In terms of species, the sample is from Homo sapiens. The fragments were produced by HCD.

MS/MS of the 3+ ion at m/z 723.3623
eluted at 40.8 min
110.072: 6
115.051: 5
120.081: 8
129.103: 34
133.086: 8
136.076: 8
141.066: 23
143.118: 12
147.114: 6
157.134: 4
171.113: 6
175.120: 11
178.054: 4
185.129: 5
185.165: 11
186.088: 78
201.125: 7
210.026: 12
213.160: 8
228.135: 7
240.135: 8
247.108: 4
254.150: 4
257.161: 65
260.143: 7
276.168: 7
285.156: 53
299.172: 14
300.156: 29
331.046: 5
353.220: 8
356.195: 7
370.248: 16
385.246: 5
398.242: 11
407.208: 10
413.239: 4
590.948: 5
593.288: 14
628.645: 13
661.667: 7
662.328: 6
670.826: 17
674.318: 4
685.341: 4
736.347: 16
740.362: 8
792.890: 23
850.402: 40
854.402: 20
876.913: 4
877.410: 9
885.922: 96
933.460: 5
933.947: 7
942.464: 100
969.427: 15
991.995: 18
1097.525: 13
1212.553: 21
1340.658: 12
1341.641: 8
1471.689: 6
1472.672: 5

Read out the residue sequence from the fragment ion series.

For the precursor at m/z 723.3623 in charge state 3+, the neutral mass is 2167.065 Da.

y series, read from the C-terminus, beginning at water plus a proton (19.018):
y1 175.120: +156.102 = R
y2 276.168: +101.048 = T
y3 407.208: +131.040 = M
y4 593.288: +186.080 = W
y5 740.362: +147.074 = F
y6 854.402: +114.040 = N
y7 969.427: +115.025 = D
y8 1097.525: +128.098 = K
y9 1212.553: +115.028 = D
y10 1340.658: +128.105 = K
y11 1471.689: +131.031 = M
Step from the last y ion to MH+: 696.38 = residues left unassigned

We read the b series from the N-terminus, starting from a proton (1.007):
b? 115.051: +114.044 = a mass that would fit N, or G + G
b? 186.088: +71.037 = A
b? 285.156: +99.068 = V
b? 398.242: +113.086 = L/I

From b 398.242, y 1471.689 and the neutral mass: 299.15 = possibly L/I + W (order not shown)

Reading, N- to C-terminus: {114.044}AVL{299.15}MKDKDNFWMTR (unresolved stretches are given as masses). Mass does not tell L from I, so L stands for either.

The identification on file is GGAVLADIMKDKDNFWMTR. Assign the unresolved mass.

114.044 = GG (calculated 114.043)
299.15 = ADI (calculated 299.148)
Its calculated mass is 2167.055 Da, and the precursor gives 2167.065.

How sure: secure, 99%
Peak assignments: 175.120 is y1 | 276.168 is y2 | 407.208 is y3 | 593.288 is y4 | 740.362 is y5 | 854.402 is y6 | 969.427 is y7 | 1097.525 is y8 | 1212.553 is y9 | 1340.658 is y10 | 670.826 is y10^2 | 1471.689 is y11 | 736.347 is y11^2 | 792.890 is y12^2 | 850.402 is y13^2 | 885.922 is y14^2 | 942.464 is y15^2 | 991.995 is y16^2 | 661.667 is y16^3 | 115.051 is b2 | 186.088 is b3 | 285.156 is b4 | 398.242 is b5 | 876.913 is y14-H2O^2 | 877.410 is y14-NH3^2 | 933.460 is y15-H2O^2 | 933.947 is y15-NH3^2 | 257.161 is a4 | 370.248 is a5 | 143.118 is int AV-CO | 157.134 is int LA-CO | 171.113 is int AV | 185.129 is int LA | 185.165 is int VL-CO | 213.160 is int VL | 228.135 is int GAV | 260.143 is int MK | 300.156 is int LAD | 413.239 is int LADI | 120.081 is F immonium